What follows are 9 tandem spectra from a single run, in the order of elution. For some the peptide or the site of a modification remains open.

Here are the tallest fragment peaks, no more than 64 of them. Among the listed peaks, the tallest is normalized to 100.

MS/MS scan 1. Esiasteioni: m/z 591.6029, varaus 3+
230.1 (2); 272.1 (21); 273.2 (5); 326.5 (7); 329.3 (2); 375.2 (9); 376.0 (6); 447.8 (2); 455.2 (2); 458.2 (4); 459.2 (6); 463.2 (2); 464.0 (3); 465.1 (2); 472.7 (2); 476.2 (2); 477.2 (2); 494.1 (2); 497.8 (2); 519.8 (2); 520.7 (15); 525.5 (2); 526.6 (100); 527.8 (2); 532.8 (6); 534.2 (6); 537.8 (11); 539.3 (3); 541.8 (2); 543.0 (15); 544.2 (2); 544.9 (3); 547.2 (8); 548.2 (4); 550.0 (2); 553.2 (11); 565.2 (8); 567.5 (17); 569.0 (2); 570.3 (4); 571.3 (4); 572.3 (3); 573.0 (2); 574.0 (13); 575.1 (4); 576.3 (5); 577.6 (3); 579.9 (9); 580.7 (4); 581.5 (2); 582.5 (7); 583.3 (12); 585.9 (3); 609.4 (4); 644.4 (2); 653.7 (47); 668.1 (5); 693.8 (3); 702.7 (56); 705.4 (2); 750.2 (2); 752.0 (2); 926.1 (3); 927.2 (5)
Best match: (tmt)-VEPS(ph)SQSPGRS(ph)PR (0.80) / (tmt)-VEPSSQS(ph)PGRS(ph)PR (0.10) / (tmt)-VEPSS(ph)QSPGRS(ph)PR (0.05)
Same sequence; the site is what is uncertain.
Peak assignments under the best match: 272.1 (y2); 329.3 (b1); 375.2 (y6^2); 458.2 (b2); 526.6 (y9^2); 702.7 (b11-H3PO4^2)

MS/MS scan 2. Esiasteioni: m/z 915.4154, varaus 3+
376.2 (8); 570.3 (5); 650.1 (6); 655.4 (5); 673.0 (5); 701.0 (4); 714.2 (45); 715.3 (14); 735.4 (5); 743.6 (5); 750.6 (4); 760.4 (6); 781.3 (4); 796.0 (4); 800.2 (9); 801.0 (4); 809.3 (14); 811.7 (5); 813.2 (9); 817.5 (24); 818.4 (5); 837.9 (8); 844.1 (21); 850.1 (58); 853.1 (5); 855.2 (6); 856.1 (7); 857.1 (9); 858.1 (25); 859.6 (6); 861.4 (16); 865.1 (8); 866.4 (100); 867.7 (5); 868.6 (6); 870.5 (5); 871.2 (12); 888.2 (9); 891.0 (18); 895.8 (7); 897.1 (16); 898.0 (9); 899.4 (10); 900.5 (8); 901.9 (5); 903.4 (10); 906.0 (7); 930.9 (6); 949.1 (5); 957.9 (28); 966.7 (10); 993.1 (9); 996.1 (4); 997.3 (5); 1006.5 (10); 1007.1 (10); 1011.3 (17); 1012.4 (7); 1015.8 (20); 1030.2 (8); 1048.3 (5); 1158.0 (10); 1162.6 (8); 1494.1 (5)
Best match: (tmt)-AIEDEGGNPDEIEVT(ph)SEC(cam)NK(tmt) (0.85) / (tmt)-AIEDEGGNPDEIEVTS(ph)EC(cam)NK(tmt) (0.05)
Same sequence; the site is what is uncertain.
Peak assignments under the best match: 376.2 (y1); 735.4 (b12^2); 800.2 (b13^2); 866.4 (y5); 891.0 (b15-H3PO4^2); 901.9 (y14-H3PO4^2)

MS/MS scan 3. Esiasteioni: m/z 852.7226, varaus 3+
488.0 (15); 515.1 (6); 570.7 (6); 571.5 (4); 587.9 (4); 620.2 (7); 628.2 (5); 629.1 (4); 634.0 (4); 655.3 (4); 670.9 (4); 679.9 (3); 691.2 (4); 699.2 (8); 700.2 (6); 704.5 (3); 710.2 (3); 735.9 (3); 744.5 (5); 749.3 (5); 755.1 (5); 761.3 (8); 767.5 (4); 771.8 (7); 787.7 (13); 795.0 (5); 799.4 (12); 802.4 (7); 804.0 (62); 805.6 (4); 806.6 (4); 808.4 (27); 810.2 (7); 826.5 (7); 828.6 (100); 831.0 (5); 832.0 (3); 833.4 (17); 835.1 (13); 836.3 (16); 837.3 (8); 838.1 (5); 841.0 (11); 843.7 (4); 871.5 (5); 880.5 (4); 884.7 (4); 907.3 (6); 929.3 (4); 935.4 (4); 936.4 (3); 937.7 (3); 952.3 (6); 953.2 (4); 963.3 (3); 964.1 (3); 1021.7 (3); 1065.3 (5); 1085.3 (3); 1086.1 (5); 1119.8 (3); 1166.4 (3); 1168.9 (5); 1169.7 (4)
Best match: (tmt)-DSATSSS(ph)DTETTEVHALWGPR (0.50) / (tmt)-DSATSS(ph)SDTETTEVHALWGPR (0.15) / (tmt)-DSATSSSDT(ph)ETTEVHALWGPR (0.05) / (tmt)-DSATS(ph)SSDTETTEVHALWGPR (0.05)
Same sequence; the site is what is uncertain.
Peak assignments under the best match: 515.1 (y4); 628.2 (y5); 691.2 (b5); 699.2 (y6); 836.3 (y7); 837.3 (y7 iso1); 841.0 (y15-H3PO4^2); 935.4 (y8); 1065.3 (b18-H3PO4^2)

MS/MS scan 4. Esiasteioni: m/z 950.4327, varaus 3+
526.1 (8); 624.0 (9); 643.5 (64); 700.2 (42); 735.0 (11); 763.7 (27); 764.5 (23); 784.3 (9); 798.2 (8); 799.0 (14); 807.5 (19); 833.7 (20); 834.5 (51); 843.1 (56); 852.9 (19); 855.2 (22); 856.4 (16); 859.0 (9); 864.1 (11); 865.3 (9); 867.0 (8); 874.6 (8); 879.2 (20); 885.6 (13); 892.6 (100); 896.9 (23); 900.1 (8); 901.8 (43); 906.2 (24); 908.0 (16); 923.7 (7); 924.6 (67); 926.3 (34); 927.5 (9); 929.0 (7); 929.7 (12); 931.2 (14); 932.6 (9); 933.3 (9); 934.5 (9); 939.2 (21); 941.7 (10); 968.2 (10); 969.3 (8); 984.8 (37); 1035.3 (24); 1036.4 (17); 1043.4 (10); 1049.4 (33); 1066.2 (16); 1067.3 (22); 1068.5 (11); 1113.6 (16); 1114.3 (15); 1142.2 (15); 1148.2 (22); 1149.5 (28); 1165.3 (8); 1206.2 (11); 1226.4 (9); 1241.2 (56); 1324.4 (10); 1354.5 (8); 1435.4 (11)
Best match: (tmt)-EC(cam)EEEEIHIQSAVLAEEGQS(ph)PR (0.99)
Peak assignments: 526.1 (y5-H3PO4); 624.0 (y5); 643.5 (b8^2); 700.2 (b9^2); 763.7 (b10^2); 784.3 (y7-H3PO4); 807.5 (b11^2); 843.1 (b12^2); 855.2 (y8-H3PO4); 859.0 (y16-H3PO4^2); 892.6 (b13^2); 906.2 (b5); 908.0 (y16^2); 923.7 (y17-H3PO4^2); 968.2 (y9-H3PO4); 984.8 (b15^2); 1035.3 (b6); 1036.4 (b6 iso1); 1049.4 (b16^2); 1066.2 (y9); 1067.3 (y10-H3PO4); 1113.6 (b17^2); 1142.2 (b18^2); 1165.3 (y10); 1206.2 (b19^2)

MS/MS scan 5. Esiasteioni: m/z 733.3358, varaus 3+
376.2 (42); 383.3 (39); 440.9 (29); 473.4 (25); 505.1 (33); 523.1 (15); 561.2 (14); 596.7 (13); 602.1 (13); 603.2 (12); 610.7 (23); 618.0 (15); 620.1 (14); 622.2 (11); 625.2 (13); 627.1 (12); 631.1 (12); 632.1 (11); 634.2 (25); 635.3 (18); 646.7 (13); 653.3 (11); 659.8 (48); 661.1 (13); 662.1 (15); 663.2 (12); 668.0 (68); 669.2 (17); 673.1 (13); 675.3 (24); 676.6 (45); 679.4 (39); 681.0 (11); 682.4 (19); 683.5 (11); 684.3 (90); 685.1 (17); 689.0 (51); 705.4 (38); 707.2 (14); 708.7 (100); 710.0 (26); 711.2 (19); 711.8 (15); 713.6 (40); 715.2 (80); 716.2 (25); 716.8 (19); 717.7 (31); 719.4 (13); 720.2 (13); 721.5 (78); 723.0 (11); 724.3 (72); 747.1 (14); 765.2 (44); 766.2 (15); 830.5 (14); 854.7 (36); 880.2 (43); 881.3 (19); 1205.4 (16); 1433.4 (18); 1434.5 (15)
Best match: (tmt)-NFSS(ph)TEDDIDPYEK(tmt) (0.50) / (tmt)-NFSST(ph)EDDIDPYEK(tmt) (0.25) / (tmt)-NFS(ph)STEDDIDPYEK(tmt) (0.25)
Same sequence; the site is what is uncertain.
Peak assignments under the best match: 376.2 (y1); 383.3 (y4^2); 440.9 (y5^2); 505.1 (y2); 610.7 (b9-H3PO4^2); 659.8 (b9^2); 668.0 (y3 or b10-H3PO4^2); 676.6 (y9^2); 716.8 (b11-H3PO4^2); 717.7 (b10^2); 765.2 (y4); 766.2 (y4 iso1); 854.7 (y12^2); 880.2 (y5); 881.3 (y5 iso1); 1205.4 (b8); 1433.4 (b10); 1434.5 (b10 iso1)

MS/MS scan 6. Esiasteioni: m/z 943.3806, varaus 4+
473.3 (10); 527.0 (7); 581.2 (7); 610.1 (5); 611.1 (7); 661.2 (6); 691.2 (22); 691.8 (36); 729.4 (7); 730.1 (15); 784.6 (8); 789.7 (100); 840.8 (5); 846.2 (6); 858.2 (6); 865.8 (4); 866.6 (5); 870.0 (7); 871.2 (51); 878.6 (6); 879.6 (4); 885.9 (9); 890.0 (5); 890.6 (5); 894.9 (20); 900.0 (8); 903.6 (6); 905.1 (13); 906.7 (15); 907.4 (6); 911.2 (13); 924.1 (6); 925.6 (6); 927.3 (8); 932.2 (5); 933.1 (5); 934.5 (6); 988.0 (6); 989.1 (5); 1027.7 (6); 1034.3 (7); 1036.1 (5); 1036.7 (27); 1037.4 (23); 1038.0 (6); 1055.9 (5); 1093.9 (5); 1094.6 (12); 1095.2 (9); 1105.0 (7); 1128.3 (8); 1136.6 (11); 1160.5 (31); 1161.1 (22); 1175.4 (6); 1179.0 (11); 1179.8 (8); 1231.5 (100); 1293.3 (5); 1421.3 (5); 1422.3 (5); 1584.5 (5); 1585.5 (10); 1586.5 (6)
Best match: (ac)-SYPADDY(ph)ESEAAYDPYAYPGDYDM(ox)HTGDPK(tmt) (0.55) / (ac)-SYPADDYES(ph)EAAYDPYAYPGDYDM(ox)HTGDPK(tmt) (0.20) / (ac)-SY(ph)PADDYESEAAYDPYAYPGDYDM(ox)HTGDPK(tmt) (0.05)
Same sequence; the site is what is uncertain.
Peak assignments under the best match: 473.3 (y2); 691.2 (b6); 729.4 (y5-NH3); 789.7 (y12^2); 871.2 (y13^2); 890.0 (b15-H2O^2); 906.7 (y14^2); 988.0 (y15^2); 1036.7 (y16^2); 1093.9 (y17^2); 1160.5 (y28^3); 1175.4 (y18^2); 1231.5 (b21^2); 1421.3 (b12); 1422.3 (b12 iso1); 1584.5 (b13)

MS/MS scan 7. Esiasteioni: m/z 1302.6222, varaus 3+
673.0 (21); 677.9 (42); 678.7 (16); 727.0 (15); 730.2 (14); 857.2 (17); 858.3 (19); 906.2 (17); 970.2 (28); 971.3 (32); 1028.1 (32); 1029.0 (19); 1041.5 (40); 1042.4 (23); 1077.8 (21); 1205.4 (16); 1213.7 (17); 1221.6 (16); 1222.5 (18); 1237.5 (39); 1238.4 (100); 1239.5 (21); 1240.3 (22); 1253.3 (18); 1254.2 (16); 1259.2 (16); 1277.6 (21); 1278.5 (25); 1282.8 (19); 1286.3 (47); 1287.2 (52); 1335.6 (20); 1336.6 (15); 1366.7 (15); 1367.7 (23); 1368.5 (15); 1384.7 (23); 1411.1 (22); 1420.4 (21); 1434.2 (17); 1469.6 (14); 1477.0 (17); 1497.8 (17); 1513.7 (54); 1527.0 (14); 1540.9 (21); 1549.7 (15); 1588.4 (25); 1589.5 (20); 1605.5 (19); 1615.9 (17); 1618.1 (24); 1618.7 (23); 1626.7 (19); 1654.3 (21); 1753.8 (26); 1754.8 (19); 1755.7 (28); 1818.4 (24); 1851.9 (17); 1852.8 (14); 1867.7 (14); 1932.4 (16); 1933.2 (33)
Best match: (tmt)-RGNNSAVGS(ph)NADLTIEEDEEEEPVALQQAQQVR (0.50) / (tmt)-RGNNS(ph)AVGSNADLTIEEDEEEEPVALQQAQQVR (0.35)
Same sequence; the site is what is uncertain.
Peak assignments under the best match: 677.9 (b12-H3PO4^2); 857.2 (y7); 906.2 (b16-H3PO4^2); 970.2 (y8 or b17-H3PO4^2); 1028.1 (b18-H3PO4^2); 1041.5 (y9); 1042.4 (y9 iso1); 1221.6 (b21-H3PO4^2); 1237.5 (y11); 1238.4 (a10); 1286.3 (b22-H3PO4^2); 1366.7 (y12); 1618.1 (y29^2); 1753.8 (y15); 1754.8 (y15 iso1)

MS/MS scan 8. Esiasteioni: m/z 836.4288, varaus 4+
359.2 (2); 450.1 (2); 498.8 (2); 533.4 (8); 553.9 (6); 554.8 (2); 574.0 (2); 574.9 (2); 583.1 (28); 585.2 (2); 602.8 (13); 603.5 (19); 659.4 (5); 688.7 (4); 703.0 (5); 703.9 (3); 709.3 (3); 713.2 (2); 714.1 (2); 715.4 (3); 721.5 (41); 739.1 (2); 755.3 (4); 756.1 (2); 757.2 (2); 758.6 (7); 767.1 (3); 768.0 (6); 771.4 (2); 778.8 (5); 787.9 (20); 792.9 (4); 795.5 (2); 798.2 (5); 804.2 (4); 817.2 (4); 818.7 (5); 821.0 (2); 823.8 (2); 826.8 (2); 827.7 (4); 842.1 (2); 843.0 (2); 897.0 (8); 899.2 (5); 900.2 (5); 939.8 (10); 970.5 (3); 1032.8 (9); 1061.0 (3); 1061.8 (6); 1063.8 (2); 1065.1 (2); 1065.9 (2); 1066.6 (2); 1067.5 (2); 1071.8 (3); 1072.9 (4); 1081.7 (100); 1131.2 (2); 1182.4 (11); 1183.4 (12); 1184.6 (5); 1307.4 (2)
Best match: (tmt)-EPEQEGPSVPGEGSTVESLPRPLS(ph)PTK(tmt) (0.95)
Peak assignments: 553.9 (y8-H3PO4^2); 585.2 (b3); 602.8 (y8^2); 659.4 (y9^2); 703.0 (y10^2); 721.5 (y18^3 or y19-H3PO4^3); 818.7 (y13-H3PO4^2); 939.8 (y15^2); 1032.8 (y17^2); 1182.4 (b9)

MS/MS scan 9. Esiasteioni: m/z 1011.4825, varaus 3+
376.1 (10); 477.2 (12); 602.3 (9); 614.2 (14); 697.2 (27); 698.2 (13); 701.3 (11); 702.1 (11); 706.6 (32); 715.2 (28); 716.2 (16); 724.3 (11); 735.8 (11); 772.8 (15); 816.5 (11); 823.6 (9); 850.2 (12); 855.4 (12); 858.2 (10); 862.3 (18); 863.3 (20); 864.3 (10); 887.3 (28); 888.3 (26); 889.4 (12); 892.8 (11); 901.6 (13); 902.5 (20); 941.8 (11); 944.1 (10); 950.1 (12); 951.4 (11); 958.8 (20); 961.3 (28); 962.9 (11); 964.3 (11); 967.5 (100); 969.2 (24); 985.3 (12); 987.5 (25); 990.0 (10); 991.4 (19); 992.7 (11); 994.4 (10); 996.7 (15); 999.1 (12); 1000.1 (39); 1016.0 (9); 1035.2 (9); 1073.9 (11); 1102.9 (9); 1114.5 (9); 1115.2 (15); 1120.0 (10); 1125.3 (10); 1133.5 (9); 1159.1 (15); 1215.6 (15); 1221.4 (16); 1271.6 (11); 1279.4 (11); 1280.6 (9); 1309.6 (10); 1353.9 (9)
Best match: (tmt)-TSALLFSS(ph)DEEDQWNIADSHTK(tmt) (0.50) / (tmt)-TSALLFS(ph)SDEEDQWNIADSHTK(tmt) (0.40)
Same sequence; the site is what is uncertain.
Peak assignments under the best match: 376.1 (y1); 477.2 (y2); 602.3 (b4); 614.2 (y3); 697.2 (b5-H2O); 698.2 (b5-H2O iso1); 701.3 (y4); 715.2 (b5); 716.2 (b5 iso1); 862.3 (b6); 887.3 (y6); 958.8 (y14^2); 1000.1 (y7); 1114.5 (y8); 1133.5 (b9-H3PO4)

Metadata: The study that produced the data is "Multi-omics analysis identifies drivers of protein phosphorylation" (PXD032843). In terms of species, the sample is from Mus musculus. Urea lysis, reduction/alkylation, Lys-C/trypsin digestion, TMT16plex (heart, kidney) or TMT11plex (liver) labelling with pooled reference channel, Fe-NTA phosphopeptide enrichment; nanoLC on Orbitrap Eclipse/Lumos, SPS-MS3, FAIMS. Recorded for this sample: strain: Collaborative Cross strains (mixed in multiplex); material: liver; treatment: fasted 6 hours; extract: Fe-NTA phosphopeptide enrichment; multiplexed samples: male and female mice of 58 Collaborative Cross strains plus pooled reference. Protein digestion was performed with trypsin. Peptide fragmentation: CID. Expect fragment mass errors of up to 0.5 m/z.